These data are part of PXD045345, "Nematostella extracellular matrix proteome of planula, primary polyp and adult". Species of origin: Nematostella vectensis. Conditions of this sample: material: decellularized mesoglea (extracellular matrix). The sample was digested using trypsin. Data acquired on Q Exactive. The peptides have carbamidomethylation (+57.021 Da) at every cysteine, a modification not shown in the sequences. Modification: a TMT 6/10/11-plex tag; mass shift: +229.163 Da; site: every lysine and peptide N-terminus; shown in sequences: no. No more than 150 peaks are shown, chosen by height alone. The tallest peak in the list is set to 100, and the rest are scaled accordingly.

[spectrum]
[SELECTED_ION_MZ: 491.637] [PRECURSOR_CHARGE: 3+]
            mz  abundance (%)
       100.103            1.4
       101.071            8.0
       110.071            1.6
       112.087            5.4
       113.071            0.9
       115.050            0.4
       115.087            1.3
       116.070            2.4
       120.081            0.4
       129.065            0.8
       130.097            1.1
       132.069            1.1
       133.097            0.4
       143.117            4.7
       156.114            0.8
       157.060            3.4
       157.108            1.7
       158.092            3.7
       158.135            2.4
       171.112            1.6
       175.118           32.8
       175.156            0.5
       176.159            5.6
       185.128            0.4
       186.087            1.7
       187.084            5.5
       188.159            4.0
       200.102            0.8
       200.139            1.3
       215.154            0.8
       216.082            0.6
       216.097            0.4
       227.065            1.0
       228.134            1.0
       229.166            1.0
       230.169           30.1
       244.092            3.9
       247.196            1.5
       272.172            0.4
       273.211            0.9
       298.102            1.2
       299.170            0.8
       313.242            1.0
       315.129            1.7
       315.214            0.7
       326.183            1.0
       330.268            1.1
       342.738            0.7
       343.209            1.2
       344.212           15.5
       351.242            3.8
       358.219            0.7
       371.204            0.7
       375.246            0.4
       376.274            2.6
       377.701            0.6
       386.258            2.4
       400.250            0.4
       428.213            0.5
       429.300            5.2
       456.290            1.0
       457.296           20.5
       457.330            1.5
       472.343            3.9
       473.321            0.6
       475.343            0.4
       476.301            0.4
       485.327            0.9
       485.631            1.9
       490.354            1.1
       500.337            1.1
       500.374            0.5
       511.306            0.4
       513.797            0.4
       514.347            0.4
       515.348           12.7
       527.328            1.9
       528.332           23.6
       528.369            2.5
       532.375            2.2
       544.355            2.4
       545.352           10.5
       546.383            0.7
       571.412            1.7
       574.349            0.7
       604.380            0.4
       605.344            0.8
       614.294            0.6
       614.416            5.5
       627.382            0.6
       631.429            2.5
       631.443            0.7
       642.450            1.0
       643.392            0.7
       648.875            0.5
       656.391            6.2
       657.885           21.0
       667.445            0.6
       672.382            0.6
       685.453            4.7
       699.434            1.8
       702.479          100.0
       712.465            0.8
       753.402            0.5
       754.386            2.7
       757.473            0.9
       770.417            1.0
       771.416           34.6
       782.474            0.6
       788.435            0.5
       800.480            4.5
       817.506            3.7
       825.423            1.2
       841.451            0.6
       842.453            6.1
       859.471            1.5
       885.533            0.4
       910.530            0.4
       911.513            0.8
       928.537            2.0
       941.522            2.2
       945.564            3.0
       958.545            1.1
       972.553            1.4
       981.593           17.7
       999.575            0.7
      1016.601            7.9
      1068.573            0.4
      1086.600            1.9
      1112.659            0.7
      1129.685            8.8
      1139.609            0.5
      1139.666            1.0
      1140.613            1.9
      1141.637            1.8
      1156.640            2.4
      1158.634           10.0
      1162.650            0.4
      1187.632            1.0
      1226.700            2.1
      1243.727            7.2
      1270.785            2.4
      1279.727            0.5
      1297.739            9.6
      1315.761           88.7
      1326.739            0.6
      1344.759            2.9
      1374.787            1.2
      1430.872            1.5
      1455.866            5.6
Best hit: NLAQDAVKR (confident, 99%)
Formula: C58[13C]8H115N17[15N]2O18
Calculated monoisotopic mass: 1471.8877 Da
Matched intensity: 56%
Cleavages seen: 8 of 8
From protein: Laminin subunit beta-1 (NEMVEDRAFT_v1g187372, A7S9X8)
Position in protein: 1407-1415
Taxon: Nematostella vectensis
Measured neutral mass: 1471.889 Da
Stretches of unproven order: none
Fragment assignments:
imm(Q) 101.071
imm(R-NH3) 112.087
int. AV-CO 143.117
y1-H2O 157.108
y1-NH3 158.092
int. AV 171.112
y1 175.118
int. LA 185.128
int. AQ 200.102
int. QD-CO 216.097
whole tag 230.169
int. QD 244.092
int. AQD 315.129
b1 344.212
y5-H2O++ 400.250
int. LAQD 428.213
a2 429.300
b2 457.296
int. VK 457.330
precursor-H2O+++ 485.631
a3 500.337
b3-NH3 511.306
y2-NH3 515.348
b3 528.332
int. AVK 528.369
y2 532.375
y3-NH3 614.416
y3 631.443
int. DAVK 643.392
b4 656.391
y4-NH3 685.453
y4 702.479
b5-H2O 753.402
b5-NH3 754.386
b5 771.416
y5-NH3 800.480
y5 817.506
b6-NH3 825.423
b6 842.453
y6-NH3 928.537
b7 941.522
y6 945.564
y7-NH3 999.575
y7 1016.601
y8-NH3 1112.659
y8 1129.685